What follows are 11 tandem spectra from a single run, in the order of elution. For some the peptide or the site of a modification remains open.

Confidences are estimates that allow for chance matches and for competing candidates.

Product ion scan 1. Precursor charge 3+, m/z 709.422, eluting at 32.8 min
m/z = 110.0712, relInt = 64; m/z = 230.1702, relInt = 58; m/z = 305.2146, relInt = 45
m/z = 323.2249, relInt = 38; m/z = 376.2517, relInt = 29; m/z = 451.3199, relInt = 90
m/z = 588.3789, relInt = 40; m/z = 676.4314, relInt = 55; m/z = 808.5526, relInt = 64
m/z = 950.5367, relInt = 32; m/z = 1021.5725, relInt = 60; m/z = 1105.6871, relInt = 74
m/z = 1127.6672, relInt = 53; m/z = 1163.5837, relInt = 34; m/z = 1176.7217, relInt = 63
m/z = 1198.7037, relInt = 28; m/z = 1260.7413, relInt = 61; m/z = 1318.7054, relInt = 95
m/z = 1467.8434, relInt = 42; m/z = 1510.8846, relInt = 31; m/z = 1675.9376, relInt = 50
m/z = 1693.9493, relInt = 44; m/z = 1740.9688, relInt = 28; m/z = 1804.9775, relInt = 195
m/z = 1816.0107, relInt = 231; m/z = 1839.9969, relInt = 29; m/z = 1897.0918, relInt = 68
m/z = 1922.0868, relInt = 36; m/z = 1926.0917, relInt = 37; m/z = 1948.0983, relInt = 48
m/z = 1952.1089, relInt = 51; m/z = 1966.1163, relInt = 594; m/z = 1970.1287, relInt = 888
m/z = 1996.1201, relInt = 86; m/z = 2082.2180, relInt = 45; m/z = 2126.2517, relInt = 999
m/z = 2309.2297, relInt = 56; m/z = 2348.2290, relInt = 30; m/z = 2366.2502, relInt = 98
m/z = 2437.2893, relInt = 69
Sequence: none found
Observed mass: 2125.244 Da

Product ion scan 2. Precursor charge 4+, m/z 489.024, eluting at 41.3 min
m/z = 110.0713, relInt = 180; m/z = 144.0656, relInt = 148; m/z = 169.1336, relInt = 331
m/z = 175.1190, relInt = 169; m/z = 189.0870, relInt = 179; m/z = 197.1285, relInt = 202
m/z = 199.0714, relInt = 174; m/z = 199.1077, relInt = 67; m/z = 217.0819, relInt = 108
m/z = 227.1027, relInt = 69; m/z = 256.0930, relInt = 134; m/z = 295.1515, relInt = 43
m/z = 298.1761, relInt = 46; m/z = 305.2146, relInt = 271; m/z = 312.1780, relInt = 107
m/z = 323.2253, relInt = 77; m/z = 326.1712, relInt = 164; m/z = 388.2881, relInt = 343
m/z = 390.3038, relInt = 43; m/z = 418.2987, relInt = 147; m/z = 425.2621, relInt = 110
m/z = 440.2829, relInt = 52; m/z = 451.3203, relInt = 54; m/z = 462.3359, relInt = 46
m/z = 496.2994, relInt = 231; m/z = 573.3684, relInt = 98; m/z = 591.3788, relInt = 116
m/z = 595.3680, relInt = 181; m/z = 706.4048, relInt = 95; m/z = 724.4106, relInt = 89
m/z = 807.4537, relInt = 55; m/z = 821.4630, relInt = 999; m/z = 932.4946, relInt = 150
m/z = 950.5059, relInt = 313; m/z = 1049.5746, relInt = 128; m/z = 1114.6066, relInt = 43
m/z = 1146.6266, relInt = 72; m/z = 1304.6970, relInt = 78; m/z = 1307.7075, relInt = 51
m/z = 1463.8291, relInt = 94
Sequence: DTGK(tmtpro)TPVEPEVAIHR, secure
Cleavages seen: 12 of 14; Observed mass: 1952.067 Da
Annotated peaks: 821.4630 -> y7, 169.1336 -> internal PV-CO, 950.5059 -> y8, 305.2146 -> whole tag, 496.2994 -> y4, 197.1285 -> internal PV, 595.3680 -> y5, 110.0713 -> imm. H, 189.0870 -> a2, 199.0714 -> b2-H2O, 175.1190 -> y1, 326.1712 -> internal PVE, 932.4946 -> y8-H2O, 256.0930 -> b3-H2O, 1049.5746 -> y9, 591.3788 -> internal TGK(tmtpro), 425.2621 -> y3, 217.0819 -> b2, 312.1780 -> y2, 573.3684 -> internal TGK(tmtpro)-H2O, 706.4048 -> b4, 724.4106 -> y6, 1146.6266 -> y10, 227.1027 -> internal EP, 199.1077 -> internal TP, 807.4537 -> b5, 298.1761 -> internal TPV, 295.1515 -> y2-NH3, 1114.6066 -> b8-H2O

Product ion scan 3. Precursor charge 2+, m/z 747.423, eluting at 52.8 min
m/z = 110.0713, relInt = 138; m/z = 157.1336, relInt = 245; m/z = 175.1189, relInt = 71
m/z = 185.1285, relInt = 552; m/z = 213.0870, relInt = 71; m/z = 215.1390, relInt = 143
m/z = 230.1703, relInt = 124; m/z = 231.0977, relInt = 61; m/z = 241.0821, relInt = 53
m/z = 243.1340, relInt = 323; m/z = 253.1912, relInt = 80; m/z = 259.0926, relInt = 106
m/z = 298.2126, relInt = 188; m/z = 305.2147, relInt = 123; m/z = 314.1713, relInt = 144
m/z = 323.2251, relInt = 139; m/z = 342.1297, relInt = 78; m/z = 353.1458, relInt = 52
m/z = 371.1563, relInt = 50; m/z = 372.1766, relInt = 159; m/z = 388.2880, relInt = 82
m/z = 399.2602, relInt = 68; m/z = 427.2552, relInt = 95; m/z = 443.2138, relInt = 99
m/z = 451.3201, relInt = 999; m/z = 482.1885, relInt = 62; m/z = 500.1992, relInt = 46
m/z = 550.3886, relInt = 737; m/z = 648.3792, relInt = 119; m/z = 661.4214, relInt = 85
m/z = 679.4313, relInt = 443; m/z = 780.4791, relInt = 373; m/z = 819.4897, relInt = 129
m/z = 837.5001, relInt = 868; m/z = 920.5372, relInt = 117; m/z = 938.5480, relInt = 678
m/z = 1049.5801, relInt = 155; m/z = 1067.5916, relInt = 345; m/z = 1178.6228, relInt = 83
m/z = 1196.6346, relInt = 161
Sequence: LALEETGTEVK(tmtpro), secure
Cleavages seen: 9 of 10; Observed mass: 1492.831 Da
Annotated peaks: 451.3201 -> y1, 837.5001 -> y5, 550.3886 -> y2, 938.5480 -> y6, 185.1285 -> b2, 679.4313 -> y3, 780.4791 -> y4, 1067.5916 -> y7, 243.1340 -> internal LE, 157.1336 -> a2, 298.2126 -> b3, 1196.6346 -> y8, 372.1766 -> internal LEE, 1049.5801 -> y7-H2O, 314.1713 -> internal ALE, 215.1390 -> internal LE-CO, 819.4897 -> y5-H2O, 305.2147 -> whole tag, 920.5372 -> y6-H2O, 259.0926 -> internal EE, 443.2138 -> internal ALEE, 427.2552 -> b4, 661.4214 -> y3-H2O, 1178.6228 -> y8-H2O, 213.0870 -> internal ET-H2O, 399.2602 -> a4, 231.0977 -> internal ET, 241.0821 -> internal EE-H2O

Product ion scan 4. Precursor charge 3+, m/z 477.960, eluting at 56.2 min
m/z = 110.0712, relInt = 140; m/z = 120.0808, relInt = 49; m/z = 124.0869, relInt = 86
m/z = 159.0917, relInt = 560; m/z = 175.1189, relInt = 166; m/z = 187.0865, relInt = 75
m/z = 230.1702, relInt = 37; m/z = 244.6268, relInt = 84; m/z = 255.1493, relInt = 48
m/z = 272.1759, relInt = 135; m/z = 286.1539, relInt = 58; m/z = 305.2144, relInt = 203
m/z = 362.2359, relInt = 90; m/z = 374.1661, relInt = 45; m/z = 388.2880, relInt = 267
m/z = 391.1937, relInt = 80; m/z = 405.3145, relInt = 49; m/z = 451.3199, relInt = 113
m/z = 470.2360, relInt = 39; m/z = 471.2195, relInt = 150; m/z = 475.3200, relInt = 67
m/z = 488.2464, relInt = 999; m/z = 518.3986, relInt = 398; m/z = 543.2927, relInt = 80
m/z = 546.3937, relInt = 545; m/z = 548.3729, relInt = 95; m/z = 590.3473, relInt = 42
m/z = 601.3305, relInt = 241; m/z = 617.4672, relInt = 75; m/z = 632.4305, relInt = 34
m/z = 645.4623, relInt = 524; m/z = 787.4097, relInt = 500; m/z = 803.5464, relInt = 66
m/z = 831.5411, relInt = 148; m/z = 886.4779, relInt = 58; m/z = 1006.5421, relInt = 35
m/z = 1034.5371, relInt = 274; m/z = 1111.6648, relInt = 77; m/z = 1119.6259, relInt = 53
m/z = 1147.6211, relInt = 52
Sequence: K(tmtpro)LVWIPSER, probable
Cleavages seen: 6 of 8; Observed mass: 1430.858 Da
Annotated peaks: 488.2464 -> y4, 159.0917 -> imm. W, 546.3937 -> b2, 645.4623 -> b3, 787.4097 -> y6, 518.3986 -> a2, 601.3305 -> y5, 305.2144 -> whole tag, 175.1189 -> y1, 471.2195 -> y4-NH3, 831.5411 -> b4, 244.6268 -> y4^2+, 391.1937 -> y3, 617.4672 -> a3, 803.5464 -> a4, 286.1539 -> y2-H2O, 886.4779 -> y7, 405.3145 -> a1, 374.1661 -> y3-NH3, 470.2360 -> y4-H2O

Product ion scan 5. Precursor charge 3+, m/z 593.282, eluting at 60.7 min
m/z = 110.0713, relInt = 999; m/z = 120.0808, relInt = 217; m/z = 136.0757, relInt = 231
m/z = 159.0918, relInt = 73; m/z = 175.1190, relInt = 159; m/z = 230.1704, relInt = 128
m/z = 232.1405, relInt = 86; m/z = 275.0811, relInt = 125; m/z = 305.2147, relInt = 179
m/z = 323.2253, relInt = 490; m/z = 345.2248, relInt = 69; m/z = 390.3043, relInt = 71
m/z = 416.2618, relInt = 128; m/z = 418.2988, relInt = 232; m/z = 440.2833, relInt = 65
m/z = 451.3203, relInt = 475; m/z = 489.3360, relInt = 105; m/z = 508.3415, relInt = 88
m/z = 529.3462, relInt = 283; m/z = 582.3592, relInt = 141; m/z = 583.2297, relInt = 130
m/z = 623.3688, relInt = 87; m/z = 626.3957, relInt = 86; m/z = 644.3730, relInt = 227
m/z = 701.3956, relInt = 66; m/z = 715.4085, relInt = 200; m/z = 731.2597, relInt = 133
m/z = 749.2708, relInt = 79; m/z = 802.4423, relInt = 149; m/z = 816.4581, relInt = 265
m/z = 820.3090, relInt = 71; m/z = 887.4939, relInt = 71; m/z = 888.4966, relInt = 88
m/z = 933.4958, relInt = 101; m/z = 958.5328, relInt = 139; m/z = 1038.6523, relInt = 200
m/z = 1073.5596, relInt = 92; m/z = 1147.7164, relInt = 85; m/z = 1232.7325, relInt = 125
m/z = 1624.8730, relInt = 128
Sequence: C(cam)GGLGC(cam)SGAAATADLALGR, secure
Cleavages seen: 12 of 18; Observed mass: 1776.824 Da
Annotated peaks: 529.3462 -> y5, 816.4581 -> y8, 644.3730 -> y6, 715.4085 -> y7, 175.1190 -> y1, 958.5328 -> y10, 731.2597 -> b8-H2O, 416.2618 -> y4, 275.0811 -> b3, 232.1405 -> y2, 749.2708 -> b8, 820.3090 -> b9, 887.4939 -> y9, 345.2248 -> y3

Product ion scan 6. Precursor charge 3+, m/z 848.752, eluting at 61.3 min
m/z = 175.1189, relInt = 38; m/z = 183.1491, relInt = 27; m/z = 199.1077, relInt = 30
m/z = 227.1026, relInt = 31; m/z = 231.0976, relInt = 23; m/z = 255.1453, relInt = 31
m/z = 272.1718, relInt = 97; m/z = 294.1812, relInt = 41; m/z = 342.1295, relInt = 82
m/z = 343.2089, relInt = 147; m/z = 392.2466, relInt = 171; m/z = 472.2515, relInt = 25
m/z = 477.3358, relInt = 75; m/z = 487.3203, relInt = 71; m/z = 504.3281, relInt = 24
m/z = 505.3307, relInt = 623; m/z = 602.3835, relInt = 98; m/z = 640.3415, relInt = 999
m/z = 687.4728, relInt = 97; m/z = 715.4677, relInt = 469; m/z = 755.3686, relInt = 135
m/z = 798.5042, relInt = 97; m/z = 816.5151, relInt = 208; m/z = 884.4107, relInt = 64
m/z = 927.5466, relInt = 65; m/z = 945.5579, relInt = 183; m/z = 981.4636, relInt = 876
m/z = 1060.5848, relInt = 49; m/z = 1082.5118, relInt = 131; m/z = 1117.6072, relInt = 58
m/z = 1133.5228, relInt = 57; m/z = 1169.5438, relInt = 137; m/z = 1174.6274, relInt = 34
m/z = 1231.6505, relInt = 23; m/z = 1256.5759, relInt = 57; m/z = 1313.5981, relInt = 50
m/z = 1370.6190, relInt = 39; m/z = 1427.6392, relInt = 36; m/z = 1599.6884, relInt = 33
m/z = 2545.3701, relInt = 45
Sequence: (tmtpro)-SIPITEDGGGGSSTPEDPAEAPR, secure
Cleavages seen: 21 of 22; Observed mass: 2543.234 Da
Annotated peaks: 640.3415 -> y6, 981.4636 -> y9, 505.3307 -> b2, 715.4677 -> b4, 816.5151 -> b5, 945.5579 -> b6, 392.2466 -> b1, 343.2089 -> y3, 1169.5438 -> y11, 755.3686 -> y7, 1082.5118 -> y10, 602.3835 -> b3, 272.1718 -> y2, 687.4728 -> a4, 798.5042 -> b5-H2O, 342.1295 -> internal PED, 477.3358 -> a2, 487.3203 -> b2-H2O, 927.5466 -> b6-H2O, 884.4107 -> y8, 1117.6072 -> b8, 1256.5759 -> y12, 1313.5981 -> y13, 1060.5848 -> b7, 1370.6190 -> y14, 175.1189 -> y1, 1427.6392 -> y15, 1174.6274 -> b9, 1599.6884 -> y17, 255.1453 -> y2-NH3, 227.1026 -> internal PE, 199.1077 -> internal TP, 472.2515 -> y4, 1231.6505 -> b10, 231.0976 -> internal TE

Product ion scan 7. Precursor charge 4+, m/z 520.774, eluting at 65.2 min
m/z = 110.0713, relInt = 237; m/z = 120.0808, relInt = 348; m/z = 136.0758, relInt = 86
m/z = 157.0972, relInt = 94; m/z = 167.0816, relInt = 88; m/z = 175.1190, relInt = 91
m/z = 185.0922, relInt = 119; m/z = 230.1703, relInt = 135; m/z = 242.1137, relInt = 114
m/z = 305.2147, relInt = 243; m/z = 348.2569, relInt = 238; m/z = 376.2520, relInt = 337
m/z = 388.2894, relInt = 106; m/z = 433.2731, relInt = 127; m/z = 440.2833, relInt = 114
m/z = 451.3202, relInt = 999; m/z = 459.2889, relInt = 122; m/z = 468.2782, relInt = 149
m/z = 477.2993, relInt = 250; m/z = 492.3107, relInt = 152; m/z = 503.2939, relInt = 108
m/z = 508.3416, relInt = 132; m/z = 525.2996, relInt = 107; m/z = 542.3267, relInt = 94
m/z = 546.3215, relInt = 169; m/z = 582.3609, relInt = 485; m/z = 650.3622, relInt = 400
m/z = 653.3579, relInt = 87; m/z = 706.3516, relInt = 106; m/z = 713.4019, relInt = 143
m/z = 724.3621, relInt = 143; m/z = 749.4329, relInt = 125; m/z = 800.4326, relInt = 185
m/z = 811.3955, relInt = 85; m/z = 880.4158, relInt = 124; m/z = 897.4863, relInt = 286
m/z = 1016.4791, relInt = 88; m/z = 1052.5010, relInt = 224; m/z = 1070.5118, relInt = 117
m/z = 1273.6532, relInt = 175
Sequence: (tmtpro)-ATC(cam)SSSATLPSMMK(tmtpro), secure
Cleavages seen: 10 of 13; Observed mass: 2079.067 Da
Annotated peaks: 451.3202 -> y1, 582.3609 -> y2, 376.2520 -> b1, 897.4863 -> y5, 477.2993 -> b2, 305.2147 -> whole tag, 348.2569 -> a1, 1052.5010 -> b8-H2O, 800.4326 -> y4, 724.3621 -> b4, 713.4019 -> y3, 880.4158 -> b6-H2O, 459.2889 -> b2-H2O, 185.0922 -> internal PS, 1070.5118 -> b8, 706.3516 -> b4-H2O, 157.0972 -> internal PS-CO, 167.0816 -> internal PS-H2O, 811.3955 -> b5

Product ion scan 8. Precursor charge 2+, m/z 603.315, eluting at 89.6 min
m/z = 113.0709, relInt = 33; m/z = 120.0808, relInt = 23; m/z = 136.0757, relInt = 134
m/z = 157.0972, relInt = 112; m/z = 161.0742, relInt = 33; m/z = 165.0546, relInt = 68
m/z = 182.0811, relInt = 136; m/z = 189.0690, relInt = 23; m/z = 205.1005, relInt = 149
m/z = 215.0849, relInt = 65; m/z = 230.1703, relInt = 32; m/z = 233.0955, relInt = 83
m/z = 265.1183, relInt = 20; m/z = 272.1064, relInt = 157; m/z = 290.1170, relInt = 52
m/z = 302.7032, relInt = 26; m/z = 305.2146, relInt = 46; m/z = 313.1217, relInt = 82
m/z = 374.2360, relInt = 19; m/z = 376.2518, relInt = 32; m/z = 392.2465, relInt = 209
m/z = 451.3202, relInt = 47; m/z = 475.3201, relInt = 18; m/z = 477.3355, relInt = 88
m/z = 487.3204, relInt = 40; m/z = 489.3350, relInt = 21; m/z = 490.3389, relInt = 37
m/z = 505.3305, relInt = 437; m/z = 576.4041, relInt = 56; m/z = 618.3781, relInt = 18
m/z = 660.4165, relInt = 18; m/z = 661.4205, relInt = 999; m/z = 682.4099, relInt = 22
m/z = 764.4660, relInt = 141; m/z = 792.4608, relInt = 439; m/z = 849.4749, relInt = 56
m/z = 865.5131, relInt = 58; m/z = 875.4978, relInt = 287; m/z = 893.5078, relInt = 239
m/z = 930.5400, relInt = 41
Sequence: (tmtpro)-SIVGMTMY, secure
Cleavages seen: 6 of 7; Observed mass: 1204.615 Da
Annotated peaks: 661.4205 -> b4, 792.4608 -> b5, 505.3305 -> b2, 875.4978 -> b6-H2O, 893.5078 -> b6, 392.2465 -> b1, 272.1064 -> internal GMT-H2O, 205.1005 -> internal MT-CO, 764.4660 -> a5, 182.0811 -> y1, 136.0757 -> imm. Y, 157.0972 -> internal VG, 477.3355 -> a2, 233.0955 -> internal MT, 313.1217 -> y2, 215.0849 -> internal MT-H2O, 865.5131 -> a6, 576.4041 -> a3, 290.1170 -> internal GMT, 305.2146 -> whole tag, 487.3204 -> b2-H2O, 161.0742 -> internal GM-CO, 189.0690 -> internal GM

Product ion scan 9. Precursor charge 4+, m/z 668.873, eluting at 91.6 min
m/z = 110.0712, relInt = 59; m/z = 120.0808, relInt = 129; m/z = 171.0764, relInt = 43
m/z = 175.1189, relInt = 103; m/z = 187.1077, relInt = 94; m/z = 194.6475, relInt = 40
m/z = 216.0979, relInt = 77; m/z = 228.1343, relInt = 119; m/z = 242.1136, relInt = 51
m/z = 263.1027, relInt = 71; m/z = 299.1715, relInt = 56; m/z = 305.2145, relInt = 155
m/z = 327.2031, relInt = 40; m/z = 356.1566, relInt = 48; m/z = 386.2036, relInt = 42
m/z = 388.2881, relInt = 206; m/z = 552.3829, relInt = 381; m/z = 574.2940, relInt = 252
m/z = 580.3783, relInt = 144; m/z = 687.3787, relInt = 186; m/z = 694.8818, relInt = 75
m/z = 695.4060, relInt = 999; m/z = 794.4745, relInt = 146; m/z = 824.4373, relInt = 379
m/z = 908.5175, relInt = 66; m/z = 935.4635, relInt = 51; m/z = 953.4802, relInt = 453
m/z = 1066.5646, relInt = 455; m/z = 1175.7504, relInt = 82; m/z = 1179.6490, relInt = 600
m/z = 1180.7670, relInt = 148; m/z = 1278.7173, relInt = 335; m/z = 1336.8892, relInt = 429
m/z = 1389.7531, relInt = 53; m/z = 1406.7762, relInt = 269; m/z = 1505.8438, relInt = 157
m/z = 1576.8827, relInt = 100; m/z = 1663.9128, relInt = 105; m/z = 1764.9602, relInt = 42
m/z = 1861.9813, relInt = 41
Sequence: K(tmtpro)FDVNTSAVQVLIEHIGNLDR, uncertain; else (tmtpro)-KFDVNTSAVQVLIEHIGNLDR, outside chance
The doubt is over which residue is modified.
Observed mass: 2671.463 Da
Annotated peaks (best match): 695.4060 -> b3, 1179.6490 -> y10, 1066.5646 -> y9, 953.4802 -> y8, 552.3829 -> a2, 824.4373 -> y7, 1278.7173 -> y11, 1406.7762 -> y12, 574.2940 -> y5, 687.3787 -> y6, 1505.8438 -> y13, 305.2145 -> whole tag, 794.4745 -> b4, 580.3783 -> b2, 120.0808 -> imm. F, 228.1343 -> internal VQ, 1663.9128 -> y15, 175.1189 -> y1, 1576.8827 -> y14, 216.0979 -> internal NT, 694.8818 -> y12-H2O^2+, 263.1027 -> internal FD, 908.5175 -> b5, 110.0712 -> imm. H, 299.1715 -> internal AVQ, 1389.7531 -> y12-NH3, 935.4635 -> y8-H2O, 386.2036 -> y3-NH3, 1764.9602 -> y16, 1861.9813 -> y17-NH3, 327.2031 -> internal VQV

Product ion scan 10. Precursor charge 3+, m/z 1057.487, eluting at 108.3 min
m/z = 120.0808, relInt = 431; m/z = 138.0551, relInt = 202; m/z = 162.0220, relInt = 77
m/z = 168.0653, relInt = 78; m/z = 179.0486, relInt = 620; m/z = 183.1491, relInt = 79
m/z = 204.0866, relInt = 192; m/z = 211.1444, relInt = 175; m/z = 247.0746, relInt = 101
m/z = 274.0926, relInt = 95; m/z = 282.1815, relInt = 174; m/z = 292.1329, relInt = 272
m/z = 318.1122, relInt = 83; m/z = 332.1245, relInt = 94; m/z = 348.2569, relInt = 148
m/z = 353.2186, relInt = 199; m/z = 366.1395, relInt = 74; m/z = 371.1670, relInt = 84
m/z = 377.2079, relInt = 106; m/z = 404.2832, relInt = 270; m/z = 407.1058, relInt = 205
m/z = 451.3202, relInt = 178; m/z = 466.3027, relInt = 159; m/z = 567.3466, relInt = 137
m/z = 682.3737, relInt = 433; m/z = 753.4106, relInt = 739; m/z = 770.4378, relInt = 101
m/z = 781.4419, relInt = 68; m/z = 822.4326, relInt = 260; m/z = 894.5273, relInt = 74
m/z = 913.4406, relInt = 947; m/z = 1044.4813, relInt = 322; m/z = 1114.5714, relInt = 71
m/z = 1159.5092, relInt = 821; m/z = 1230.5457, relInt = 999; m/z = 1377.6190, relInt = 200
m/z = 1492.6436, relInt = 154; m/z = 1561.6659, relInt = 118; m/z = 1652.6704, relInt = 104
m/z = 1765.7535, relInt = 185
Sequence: (tmtpro)-VYDAC(cam)MDAFDC(cam)LPLAALMNQQFLC(cam), secure
Cleavages seen: 14 of 23; Observed mass: 3169.439 Da
Annotated peaks: 1230.5457 -> b8, 913.4406 -> b5, 1159.5092 -> b7, 753.4106 -> b4, 179.0486 -> y1, 682.3737 -> b3, 120.0808 -> imm. F, 1044.4813 -> b6, 292.1329 -> y2, 404.2832 -> b1, 407.1058 -> internal C(cam)MD, 1377.6190 -> b9, 353.2186 -> internal PLAA, 1765.7535 -> b12, 211.1444 -> internal LP, 282.1815 -> internal PLA, 466.3027 -> internal PLAAL, 1492.6436 -> b10, 567.3466 -> b2, 1652.6704 -> b11, 247.0746 -> internal MD, 371.1670 -> internal NQQ, 318.1122 -> internal MDA, 183.1491 -> internal LP-CO

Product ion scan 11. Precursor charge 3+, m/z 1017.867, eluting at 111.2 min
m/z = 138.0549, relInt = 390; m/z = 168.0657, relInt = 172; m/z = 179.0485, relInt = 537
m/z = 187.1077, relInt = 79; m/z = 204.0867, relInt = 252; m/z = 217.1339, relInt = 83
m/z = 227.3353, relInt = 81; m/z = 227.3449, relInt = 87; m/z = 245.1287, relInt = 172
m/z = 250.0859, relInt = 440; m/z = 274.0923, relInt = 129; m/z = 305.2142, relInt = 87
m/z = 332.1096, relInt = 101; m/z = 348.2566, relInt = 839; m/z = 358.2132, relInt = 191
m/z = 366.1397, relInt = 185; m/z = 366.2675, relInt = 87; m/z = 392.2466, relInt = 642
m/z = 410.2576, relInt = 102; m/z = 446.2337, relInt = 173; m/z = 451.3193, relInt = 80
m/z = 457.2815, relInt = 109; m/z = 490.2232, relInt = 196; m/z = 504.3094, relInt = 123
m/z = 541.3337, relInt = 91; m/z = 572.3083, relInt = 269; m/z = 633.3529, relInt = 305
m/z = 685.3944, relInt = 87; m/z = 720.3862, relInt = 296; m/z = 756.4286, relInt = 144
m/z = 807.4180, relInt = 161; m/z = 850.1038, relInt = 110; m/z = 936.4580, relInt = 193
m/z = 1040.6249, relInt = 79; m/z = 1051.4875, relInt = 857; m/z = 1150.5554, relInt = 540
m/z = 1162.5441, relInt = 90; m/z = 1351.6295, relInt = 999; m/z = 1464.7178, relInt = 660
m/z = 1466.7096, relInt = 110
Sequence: (tmtpro)-AQESSEDVSGGLPFLVDLALGLSVLAC(cam), probable
Cleavages seen: 11 of 26; Observed mass: 3050.579 Da
Annotated peaks: 1351.6295 -> b11, 1051.4875 -> b7, 348.2566 -> a1, 1464.7178 -> b12, 1150.5554 -> b8, 179.0485 -> y1, 250.0859 -> y2, 633.3529 -> b3, 720.3862 -> b4, 572.3083 -> internal PFLVD, 936.4580 -> b6, 358.2132 -> internal LPF, 245.1287 -> internal PF, 807.4180 -> b5, 504.3094 -> b2, 850.1038 -> y25^3+, 457.2815 -> internal PFLV, 332.1096 -> internal SED, 305.2142 -> whole tag, 685.3944 -> internal PFLVDL, 217.1339 -> internal PF-CO, 187.1077 -> internal VS

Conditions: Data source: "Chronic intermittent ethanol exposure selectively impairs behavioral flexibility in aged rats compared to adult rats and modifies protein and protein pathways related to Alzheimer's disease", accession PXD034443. Derived from Rattus norvegicus. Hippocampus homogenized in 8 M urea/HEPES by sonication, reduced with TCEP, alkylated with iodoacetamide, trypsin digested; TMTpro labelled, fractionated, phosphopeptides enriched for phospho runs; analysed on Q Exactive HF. Conditions of this sample: material: hippocampus; time: young adult (8 weeks old at start); tmt mix: ethanol gavage and water gavage rats; fraction: 10. For digestion, trypsin was used. Analysis was carried out on Q Exactive HF.